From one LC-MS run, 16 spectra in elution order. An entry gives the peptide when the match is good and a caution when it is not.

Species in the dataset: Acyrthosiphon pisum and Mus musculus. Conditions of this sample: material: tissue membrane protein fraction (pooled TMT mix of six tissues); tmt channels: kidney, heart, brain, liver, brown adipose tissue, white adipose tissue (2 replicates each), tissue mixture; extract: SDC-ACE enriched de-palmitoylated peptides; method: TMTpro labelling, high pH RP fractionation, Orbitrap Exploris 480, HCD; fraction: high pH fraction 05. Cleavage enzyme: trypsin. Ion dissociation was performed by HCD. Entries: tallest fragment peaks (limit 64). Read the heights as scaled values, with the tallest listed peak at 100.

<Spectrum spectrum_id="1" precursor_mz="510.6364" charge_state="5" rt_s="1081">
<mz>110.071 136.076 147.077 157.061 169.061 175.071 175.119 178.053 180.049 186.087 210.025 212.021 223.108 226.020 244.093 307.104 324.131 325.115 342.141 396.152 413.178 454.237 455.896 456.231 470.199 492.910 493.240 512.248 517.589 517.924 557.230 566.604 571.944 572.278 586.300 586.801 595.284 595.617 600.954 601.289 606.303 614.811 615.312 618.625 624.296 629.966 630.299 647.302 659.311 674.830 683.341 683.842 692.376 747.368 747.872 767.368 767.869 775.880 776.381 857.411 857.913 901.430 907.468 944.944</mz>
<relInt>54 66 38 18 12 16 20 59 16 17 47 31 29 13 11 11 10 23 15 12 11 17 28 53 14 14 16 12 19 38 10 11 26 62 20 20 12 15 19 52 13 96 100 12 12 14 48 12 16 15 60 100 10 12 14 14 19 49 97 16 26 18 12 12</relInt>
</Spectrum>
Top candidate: QGSSAGSSSSYGQHGSGSRQSLGHSR - 90%
Precursor mass error: +2.2 ppm; Backbone bonds with an ion: 11 of 25; Order not shown by the fragments: Q1-G2, S3-S8, S16-L22, G23-S25
Ion assignments: 175.119 (y1); 456.231 (y4); 586.300 (y11++); 614.811 (y12++); 683.341 (y13++); 455.896 (y13+++); 747.368 (y14++); 775.880 (y15++); 517.589 (y15+++); 857.411 (y16++); 571.944 (y16+++); 600.954 (y17+++); 629.966 (y18+++); 186.087 (b2); 606.303 (y12-NH3++); 674.830 (y13-NH3++); 169.061 (b2-NH3); 342.141 (b4-H2O); 413.178 (b5-H2O); 470.199 (b6-H2O); 557.230 (b7-H2O); 110.071 (imm. H); 136.076 (imm. Y); 586.801 (y11++ M+1); 615.312 (y12++ M+1); 747.872 (y14++ M+1); 857.913 (y16++ M+1)

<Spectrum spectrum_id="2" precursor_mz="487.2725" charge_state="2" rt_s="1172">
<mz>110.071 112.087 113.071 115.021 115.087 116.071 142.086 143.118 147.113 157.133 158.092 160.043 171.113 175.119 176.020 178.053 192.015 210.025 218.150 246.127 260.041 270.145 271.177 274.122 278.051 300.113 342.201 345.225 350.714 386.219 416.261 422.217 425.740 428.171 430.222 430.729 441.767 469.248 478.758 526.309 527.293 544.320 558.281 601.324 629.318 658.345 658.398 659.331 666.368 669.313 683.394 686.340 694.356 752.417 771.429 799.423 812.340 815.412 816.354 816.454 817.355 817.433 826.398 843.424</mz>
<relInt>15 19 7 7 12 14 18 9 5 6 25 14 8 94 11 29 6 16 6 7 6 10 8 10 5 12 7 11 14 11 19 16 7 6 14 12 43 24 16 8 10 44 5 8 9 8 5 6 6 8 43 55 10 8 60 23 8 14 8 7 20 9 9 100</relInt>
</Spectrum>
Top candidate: LC(cam)RQAGIR - 99%
Precursor mass error: +1.8 ppm; Backbone bonds with an ion: 7 of 7; Order not shown by the fragments: none
Ion assignments: 175.119 (y1); 345.225 (y3); 416.261 (y4); 544.320 (y5); 350.714 (y6++); 430.729 (y7++); 274.122 (b2); 430.222 (b3); 558.281 (b4); 629.318 (b5); 686.340 (b6); 799.423 (b7); 158.092 (y1-NH3); 271.177 (y2-NH3); 527.293 (y5-NH3); 683.394 (y6-NH3); 342.201 (y6-NH3++); 843.424 (y7-NH3); 422.217 (y7-NH3++); 669.313 (b6-NH3); 246.127 (a2); 601.324 (a5); 658.345 (a6); 771.429 (a7); 478.758 (precursor-NH3++); 143.118 (int GI-CO); 171.113 (int GI); 112.087 (imm. R-NH3)

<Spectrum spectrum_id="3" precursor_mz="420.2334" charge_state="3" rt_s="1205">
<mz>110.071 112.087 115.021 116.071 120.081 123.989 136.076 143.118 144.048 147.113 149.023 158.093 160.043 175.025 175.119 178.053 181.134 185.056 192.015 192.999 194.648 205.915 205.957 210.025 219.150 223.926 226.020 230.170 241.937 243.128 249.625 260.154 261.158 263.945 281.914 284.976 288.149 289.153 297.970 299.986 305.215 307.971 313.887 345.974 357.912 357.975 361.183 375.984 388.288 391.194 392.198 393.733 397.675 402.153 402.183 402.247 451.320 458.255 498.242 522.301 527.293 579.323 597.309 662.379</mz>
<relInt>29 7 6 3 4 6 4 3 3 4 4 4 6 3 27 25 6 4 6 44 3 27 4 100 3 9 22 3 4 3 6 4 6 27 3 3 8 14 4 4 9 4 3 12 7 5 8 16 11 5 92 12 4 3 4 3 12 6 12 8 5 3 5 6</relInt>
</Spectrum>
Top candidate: DNK(tmtpro)VHGER - 55%
Ion assignments: 175.119 (y1); 361.183 (y3); 498.242 (y4); 249.625 (y4++); 597.309 (y5); 662.379 (b3); 158.093 (y1-NH3); 110.071 (imm. H); 112.087 (imm. R-NH3); 305.215 (whole tag)

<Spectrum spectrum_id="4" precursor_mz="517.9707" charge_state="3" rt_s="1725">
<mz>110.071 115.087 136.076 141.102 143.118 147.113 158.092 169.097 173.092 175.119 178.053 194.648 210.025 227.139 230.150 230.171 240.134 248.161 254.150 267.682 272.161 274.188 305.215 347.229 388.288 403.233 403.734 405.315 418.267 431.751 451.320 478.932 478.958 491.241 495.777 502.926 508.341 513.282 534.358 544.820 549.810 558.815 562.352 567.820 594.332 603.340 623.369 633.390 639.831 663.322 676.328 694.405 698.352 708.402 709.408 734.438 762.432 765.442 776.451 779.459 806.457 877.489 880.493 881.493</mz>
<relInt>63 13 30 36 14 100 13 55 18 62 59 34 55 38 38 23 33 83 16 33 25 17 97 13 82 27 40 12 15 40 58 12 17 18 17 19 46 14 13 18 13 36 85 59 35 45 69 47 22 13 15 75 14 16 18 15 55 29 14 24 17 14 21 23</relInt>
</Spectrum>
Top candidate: EK(tmtpro)LDSSHK(tmtpro) - 35%
Ion assignments: 451.320 (y1); 762.432 (y4); 495.777 (y6++); 562.352 (b2); 877.489 (b5); 534.358 (a2); 776.451 (precursor++); 110.071 (imm. H); 305.215 (whole tag)

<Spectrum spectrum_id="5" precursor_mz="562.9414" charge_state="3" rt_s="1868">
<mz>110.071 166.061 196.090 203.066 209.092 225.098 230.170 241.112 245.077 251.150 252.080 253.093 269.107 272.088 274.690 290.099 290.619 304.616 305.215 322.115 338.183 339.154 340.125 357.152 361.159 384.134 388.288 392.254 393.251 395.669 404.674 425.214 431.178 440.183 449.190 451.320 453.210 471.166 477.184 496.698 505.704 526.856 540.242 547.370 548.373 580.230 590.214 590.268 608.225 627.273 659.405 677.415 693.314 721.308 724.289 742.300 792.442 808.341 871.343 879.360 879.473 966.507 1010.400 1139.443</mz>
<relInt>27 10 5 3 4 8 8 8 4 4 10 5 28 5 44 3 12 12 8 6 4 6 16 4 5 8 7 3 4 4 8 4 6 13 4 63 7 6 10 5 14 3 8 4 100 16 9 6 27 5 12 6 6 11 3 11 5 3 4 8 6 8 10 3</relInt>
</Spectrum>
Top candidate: MHDSHLSSDEPK(tmtpro) - 99%
Precursor mass error: +1.2 ppm; Backbone bonds with an ion: 10 of 11; Order not shown by the fragments: M1-H2
Ion assignments: 451.320 (y1); 548.373 (y2); 274.690 (y2++); 677.415 (y3); 792.442 (y4); 879.473 (y5); 966.507 (y6); 269.107 (b2); 384.134 (b3); 471.166 (b4); 608.225 (b5); 304.616 (b5++); 721.308 (b6); 361.159 (b6++); 808.341 (b7); 404.674 (b7++); 1010.400 (b9); 505.704 (b9++); 1139.443 (b10); 659.405 (y3-H2O); 590.214 (b5-H2O); 395.669 (b7-H2O++); 496.698 (b9-H2O++); 241.112 (a2); 580.230 (a5); 693.314 (a6); 203.066 (int DS); 225.098 (int SH); 245.077 (int DE); 251.150 (int HL); 253.093 (int HD); 272.088 (int SSD-H2O); 290.099 (int SSD); 322.115 (int HDS-H2O); 338.183 (int SHL); 340.125 (int HDS); 425.214 (int SHLS); 453.210 (int DSHL); 477.184 (int HDSH); 110.071 (imm. H); 305.215 (whole tag)

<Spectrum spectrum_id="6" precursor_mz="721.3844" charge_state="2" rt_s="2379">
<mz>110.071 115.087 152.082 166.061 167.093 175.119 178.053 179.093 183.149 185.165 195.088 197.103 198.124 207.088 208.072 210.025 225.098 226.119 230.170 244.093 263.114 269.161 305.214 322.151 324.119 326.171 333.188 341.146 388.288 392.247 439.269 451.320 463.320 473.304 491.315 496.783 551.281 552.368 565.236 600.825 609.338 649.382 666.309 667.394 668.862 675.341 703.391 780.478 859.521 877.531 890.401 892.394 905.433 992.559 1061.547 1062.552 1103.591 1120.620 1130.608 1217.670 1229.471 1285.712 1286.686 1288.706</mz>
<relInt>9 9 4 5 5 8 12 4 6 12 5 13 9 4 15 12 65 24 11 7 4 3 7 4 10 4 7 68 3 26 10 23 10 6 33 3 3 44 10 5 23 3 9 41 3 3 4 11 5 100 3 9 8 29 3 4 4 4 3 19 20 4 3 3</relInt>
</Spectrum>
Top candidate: SHPQDPIDTK(tmtpro) - 99%
Precursor mass error: +0.6 ppm; Backbone bonds with an ion: 8 of 9; Order not shown by the fragments: S1-H2
Ion assignments: 451.320 (y1); 552.368 (y2); 667.394 (y3); 780.478 (y4); 877.531 (y5); 439.269 (y5++); 992.559 (y6); 496.783 (y6++); 1120.620 (y7); 1217.670 (y8); 609.338 (y8++); 225.098 (b2); 322.151 (b3); 565.236 (b5); 890.401 (b8); 649.382 (y3-H2O); 859.521 (y5-H2O); 1103.591 (y7-NH3); 600.825 (y8-NH3++); 668.862 (y9-H2O++); 207.088 (b2-H2O); 197.103 (a2); 198.124 (int PQ-CO); 226.119 (int PQ); 244.093 (int QD); 326.171 (int DPI); 341.146 (int PQD); 551.281 (int PQDPI); 666.309 (int PQDPID); 110.071 (imm. H); 305.214 (whole tag)

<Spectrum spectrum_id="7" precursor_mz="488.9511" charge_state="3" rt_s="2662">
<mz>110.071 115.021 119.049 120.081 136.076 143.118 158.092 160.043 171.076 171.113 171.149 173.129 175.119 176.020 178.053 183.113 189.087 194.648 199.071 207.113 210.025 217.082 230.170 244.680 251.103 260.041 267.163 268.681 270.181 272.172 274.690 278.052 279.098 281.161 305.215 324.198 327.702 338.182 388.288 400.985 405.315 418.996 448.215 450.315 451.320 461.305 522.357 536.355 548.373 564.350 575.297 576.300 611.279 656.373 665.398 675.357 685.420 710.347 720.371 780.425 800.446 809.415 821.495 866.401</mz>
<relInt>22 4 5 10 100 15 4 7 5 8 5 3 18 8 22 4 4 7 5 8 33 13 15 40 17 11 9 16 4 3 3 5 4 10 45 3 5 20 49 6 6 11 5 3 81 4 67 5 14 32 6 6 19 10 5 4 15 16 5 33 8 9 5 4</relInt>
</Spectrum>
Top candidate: K(tmtpro)MTDYAK(tmtpro) - 75%
Ion assignments: 451.320 (y1); 522.357 (y2); 685.420 (y3); 800.446 (y4); 564.350 (b2); 665.398 (b3); 780.425 (b4); 324.198 (b3-H2O++); 405.315 (a1); 536.355 (a2); 136.076 (imm. Y); 305.215 (whole tag)

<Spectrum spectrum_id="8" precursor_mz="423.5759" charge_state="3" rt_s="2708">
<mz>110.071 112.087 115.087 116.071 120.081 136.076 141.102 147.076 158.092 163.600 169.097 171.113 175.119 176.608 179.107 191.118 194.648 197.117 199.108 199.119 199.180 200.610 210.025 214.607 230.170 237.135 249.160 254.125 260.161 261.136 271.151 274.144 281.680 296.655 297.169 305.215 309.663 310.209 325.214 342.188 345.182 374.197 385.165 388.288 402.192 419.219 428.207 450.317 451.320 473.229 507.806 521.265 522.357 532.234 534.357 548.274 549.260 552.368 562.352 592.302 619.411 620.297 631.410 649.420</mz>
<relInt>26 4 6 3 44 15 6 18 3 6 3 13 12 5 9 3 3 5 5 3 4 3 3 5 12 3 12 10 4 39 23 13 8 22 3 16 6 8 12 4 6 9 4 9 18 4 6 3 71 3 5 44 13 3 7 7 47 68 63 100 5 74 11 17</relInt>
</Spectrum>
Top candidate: GGRMFAPTK(tmtpro) - 99%
Precursor mass error: +2.1 ppm; Backbone bonds with an ion: 6 of 8; Order not shown by the fragments: G1-R3
Ion assignments: 451.320 (y1); 552.368 (y2); 649.420 (y3); 325.214 (y3++); 271.151 (b3); 402.192 (b4); 549.260 (b5); 620.297 (b6); 534.357 (y2-H2O); 631.410 (y3-H2O); 254.125 (b3-NH3); 385.165 (b4-NH3); 532.234 (b5-NH3); 374.197 (a4); 521.265 (a5); 592.302 (a6); 141.102 (int AP-CO); 169.097 (int AP); 171.113 (int PT-CO); 199.108 (int PT); 112.087 (imm. R-NH3); 120.081 (imm. F); 305.215 (whole tag)

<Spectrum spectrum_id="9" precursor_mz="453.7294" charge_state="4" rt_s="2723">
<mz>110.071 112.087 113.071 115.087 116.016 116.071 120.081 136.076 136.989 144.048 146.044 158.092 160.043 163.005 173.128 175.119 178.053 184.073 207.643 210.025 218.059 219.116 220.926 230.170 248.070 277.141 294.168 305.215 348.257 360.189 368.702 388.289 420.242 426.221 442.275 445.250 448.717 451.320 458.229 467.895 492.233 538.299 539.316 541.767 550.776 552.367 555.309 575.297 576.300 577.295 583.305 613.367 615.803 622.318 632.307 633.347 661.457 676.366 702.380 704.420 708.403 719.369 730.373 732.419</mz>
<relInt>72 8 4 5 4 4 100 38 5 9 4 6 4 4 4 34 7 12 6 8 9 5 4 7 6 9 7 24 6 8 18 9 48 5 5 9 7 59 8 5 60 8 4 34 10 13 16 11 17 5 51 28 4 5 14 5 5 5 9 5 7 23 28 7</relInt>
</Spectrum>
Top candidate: (tmtpro)-DYFVSC(cam)PGRGHGR - 99%
Precursor mass error: +1.5 ppm; Backbone bonds with an ion: 8 of 12; Order not shown by the fragments: P7-R9, G10-G12
Ion assignments: 175.119 (y1); 426.221 (y4); 368.702 (y7++); 448.717 (y8++); 492.233 (y9++); 541.767 (y10++); 420.242 (b1); 583.305 (b2); 730.373 (b3); 158.092 (y1-NH3); 622.318 (y6-NH3); 719.369 (y7-NH3); 360.189 (y7-NH3++); 555.309 (a2); 702.380 (a3); 248.070 (int SC(cam)); 110.071 (imm. H); 112.087 (imm. R-NH3); 120.081 (imm. F); 136.076 (imm. Y); 305.215 (whole tag)

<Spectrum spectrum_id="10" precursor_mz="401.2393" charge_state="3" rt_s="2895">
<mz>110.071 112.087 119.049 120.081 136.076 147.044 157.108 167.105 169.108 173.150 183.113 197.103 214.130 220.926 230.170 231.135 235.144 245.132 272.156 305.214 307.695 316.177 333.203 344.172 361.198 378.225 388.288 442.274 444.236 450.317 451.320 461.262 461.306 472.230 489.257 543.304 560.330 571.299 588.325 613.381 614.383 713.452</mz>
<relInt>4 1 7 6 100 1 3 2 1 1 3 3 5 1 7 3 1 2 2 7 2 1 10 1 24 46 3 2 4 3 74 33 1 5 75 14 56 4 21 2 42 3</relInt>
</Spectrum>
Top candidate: RGFQVYK(tmtpro) - 98%
Precursor mass error: +1.7 ppm; Backbone bonds with an ion: 5 of 6; Order not shown by the fragments: R1-G2
Ion assignments: 451.320 (y1); 614.383 (y2); 307.695 (y2++); 713.452 (y3); 214.130 (b2); 361.198 (b3); 489.257 (b4); 245.132 (b4++); 588.325 (b5); 197.103 (b2-NH3); 344.172 (b3-NH3); 472.230 (b4-NH3); 571.299 (b5-NH3); 333.203 (a3); 461.262 (a4); 560.330 (a5); 112.087 (imm. R-NH3); 120.081 (imm. F); 136.076 (imm. Y); 305.214 (whole tag)

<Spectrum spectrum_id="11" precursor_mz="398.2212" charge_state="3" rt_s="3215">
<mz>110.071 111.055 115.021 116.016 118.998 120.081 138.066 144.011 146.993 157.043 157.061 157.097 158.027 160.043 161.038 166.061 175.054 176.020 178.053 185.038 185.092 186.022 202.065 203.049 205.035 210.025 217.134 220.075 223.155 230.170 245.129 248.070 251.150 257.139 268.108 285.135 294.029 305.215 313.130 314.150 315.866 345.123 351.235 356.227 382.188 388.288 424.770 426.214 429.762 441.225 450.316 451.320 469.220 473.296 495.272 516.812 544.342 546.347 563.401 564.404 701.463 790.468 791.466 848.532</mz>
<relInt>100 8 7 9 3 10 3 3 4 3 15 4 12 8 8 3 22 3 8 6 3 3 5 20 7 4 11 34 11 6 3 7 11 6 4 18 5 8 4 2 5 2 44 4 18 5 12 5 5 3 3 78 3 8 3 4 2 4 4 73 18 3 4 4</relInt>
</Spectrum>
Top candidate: C(cam)SPFHLK(tmtpro) - 99%
Precursor mass error: +1.9 ppm; Backbone bonds with an ion: 6 of 6; Order not shown by the fragments: none
Ion assignments: 451.320 (y1); 564.404 (y2); 701.463 (y3); 351.235 (y3++); 848.532 (y4); 424.770 (y4++); 473.296 (y5++); 315.866 (y5+++); 516.812 (y6++); 248.070 (b2); 345.123 (b3); 220.075 (a2); 157.097 (int SP-CO); 185.092 (int SP); 217.134 (int PF-CO); 223.155 (int HL-CO); 245.129 (int PF); 251.150 (int HL); 257.139 (int FH-CO); 285.135 (int FH); 382.188 (int PFH); 469.220 (int SPFH); 495.272 (int PFHL); 110.071 (imm. H); 120.081 (imm. F); 305.215 (whole tag)

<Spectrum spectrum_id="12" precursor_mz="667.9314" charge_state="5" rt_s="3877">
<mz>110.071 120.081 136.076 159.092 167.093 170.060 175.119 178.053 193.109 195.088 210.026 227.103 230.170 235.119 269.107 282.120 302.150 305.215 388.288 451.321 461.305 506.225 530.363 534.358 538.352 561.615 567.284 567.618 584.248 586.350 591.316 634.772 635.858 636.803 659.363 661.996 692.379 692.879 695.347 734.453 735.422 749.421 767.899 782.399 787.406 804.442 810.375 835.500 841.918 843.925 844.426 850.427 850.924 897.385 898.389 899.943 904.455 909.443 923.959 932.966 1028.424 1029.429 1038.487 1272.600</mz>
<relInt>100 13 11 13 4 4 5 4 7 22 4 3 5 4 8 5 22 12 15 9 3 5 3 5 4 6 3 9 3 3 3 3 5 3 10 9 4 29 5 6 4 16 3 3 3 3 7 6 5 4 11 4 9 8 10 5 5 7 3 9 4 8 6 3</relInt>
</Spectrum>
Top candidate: HMALAK(tmtpro)AFPDHFTYEPHEVDATQGYR - 90%
Precursor mass error: +1.6 ppm; Backbone bonds with an ion: 8 of 25; Order not shown by the fragments: H1-M2, A3-T13, Y14-E15, P16-H17, A21-Y25
Ion assignments: 175.119 (y1); 695.347 (y6); 810.375 (y7); 909.443 (y8); 1038.487 (y9); 1272.600 (y11); 636.803 (y11++); 269.107 (b2); 591.316 (b13+++); 110.071 (imm. H); 120.081 (imm. F); 136.076 (imm. Y); 305.215 (whole tag)

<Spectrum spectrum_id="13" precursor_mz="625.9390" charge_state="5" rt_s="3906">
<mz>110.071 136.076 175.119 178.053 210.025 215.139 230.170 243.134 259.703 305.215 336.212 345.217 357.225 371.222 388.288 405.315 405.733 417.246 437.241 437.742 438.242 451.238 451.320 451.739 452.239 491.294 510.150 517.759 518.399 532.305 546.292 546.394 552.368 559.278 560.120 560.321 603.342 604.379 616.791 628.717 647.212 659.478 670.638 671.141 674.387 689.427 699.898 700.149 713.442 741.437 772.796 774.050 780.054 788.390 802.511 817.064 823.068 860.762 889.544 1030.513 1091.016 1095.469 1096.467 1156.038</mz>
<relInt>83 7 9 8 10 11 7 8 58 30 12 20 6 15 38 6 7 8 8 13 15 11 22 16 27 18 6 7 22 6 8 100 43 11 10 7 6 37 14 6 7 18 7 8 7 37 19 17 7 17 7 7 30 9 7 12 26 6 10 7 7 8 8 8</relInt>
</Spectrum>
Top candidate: K(tmtpro)LLEGEESRLESGMQNMSIHTK(tmtpro) - 75%; alternatively (tmtpro)-KLLEGEESRLESGMQNMSIHTK(tmtpro) - 15%
The fragments leave the site open.
Ion assignments for the leading candidate: 451.320 (y1); 552.368 (y2); 689.427 (y3); 345.217 (y3++); 802.511 (y4); 889.544 (y5); 780.054 (y18+++); 823.068 (y19+++); 860.762 (y20+++); 546.394 (b2); 659.478 (b3); 336.212 (y3-H2O++); 405.315 (a1); 518.399 (a2); 215.139 (int LE-CO); 243.134 (int LE); 357.225 (int SRL); 110.071 (imm. H); 305.215 (whole tag)

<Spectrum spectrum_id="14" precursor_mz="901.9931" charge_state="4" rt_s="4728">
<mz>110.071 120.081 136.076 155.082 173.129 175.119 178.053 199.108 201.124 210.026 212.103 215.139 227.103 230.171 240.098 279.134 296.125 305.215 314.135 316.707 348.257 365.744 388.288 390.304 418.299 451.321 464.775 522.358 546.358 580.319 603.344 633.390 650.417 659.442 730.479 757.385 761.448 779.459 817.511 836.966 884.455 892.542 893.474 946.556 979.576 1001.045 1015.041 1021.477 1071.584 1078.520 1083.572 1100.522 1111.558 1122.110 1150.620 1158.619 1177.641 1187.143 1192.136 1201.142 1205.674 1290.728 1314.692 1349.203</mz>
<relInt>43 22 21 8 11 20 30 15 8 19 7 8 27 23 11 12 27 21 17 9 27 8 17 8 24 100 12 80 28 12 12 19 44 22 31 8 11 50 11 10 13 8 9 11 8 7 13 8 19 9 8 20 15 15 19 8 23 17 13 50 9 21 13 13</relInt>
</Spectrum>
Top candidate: (tmtpro)-LQLALQALGSEEETNYGK(tmtpro)LDFNWVTR at M+1 - 55%
Ion assignments: 175.119 (y1); 418.299 (b1); 546.358 (b2); 659.442 (b3); 730.479 (b4); 390.304 (a1); 120.081 (imm. F); 136.076 (imm. Y); 305.215 (whole tag)

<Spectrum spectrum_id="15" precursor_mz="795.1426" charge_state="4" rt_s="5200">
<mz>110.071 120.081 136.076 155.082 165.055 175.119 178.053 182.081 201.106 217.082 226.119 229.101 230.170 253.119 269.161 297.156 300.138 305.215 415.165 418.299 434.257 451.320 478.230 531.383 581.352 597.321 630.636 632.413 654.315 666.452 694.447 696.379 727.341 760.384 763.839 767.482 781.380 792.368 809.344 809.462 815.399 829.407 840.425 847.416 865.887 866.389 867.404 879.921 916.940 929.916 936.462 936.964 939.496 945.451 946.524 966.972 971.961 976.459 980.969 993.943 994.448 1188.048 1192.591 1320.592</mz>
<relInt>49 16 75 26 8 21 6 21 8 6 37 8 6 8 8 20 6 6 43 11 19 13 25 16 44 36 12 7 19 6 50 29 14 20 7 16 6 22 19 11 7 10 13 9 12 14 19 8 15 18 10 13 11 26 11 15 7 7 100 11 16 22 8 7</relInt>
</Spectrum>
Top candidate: (tmtpro)-DC(cam)FIVYQGHHGDVGAPMADVILPGAAY - 90%
Precursor mass error: +0.9 ppm; Backbone bonds with an ion: 12 of 26; Order not shown by the fragments: D1-F3, Y6-H10, G11-D12, P16-D19, V20-L22, P23-A25
Ion assignments: 182.081 (y1); 253.119 (y2); 478.230 (y5); 727.341 (b3); 840.425 (b4); 939.496 (b5); 781.380 (b10++); 867.404 (b12++); 916.940 (b13++); 945.451 (b14++); 630.636 (b14+++); 980.969 (b15++); 654.315 (b15+++); 1188.048 (b19++); 792.368 (b19+++); 936.964 (y19-H2O++); 971.961 (b15-H2O++); 155.082 (int PG); 201.106 (int PM-CO); 226.119 (int GAP); 229.101 (int PM); 297.156 (int PGAA); 300.138 (int APM); 415.165 (int PMAD); 110.071 (imm. H); 120.081 (imm. F); 136.076 (imm. Y); 305.215 (whole tag)

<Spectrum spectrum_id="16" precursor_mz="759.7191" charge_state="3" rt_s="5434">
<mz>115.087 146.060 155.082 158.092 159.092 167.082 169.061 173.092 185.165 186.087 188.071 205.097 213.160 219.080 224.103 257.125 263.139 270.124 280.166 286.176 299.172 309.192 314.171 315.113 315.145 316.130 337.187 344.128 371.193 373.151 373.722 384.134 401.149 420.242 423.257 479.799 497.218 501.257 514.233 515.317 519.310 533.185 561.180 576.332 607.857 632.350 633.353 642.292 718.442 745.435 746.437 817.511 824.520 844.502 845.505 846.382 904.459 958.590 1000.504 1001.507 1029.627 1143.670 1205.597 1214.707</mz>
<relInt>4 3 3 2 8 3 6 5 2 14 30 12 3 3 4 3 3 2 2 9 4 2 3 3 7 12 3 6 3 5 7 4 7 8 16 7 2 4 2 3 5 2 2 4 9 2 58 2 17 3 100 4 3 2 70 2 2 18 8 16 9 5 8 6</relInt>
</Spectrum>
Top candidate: none found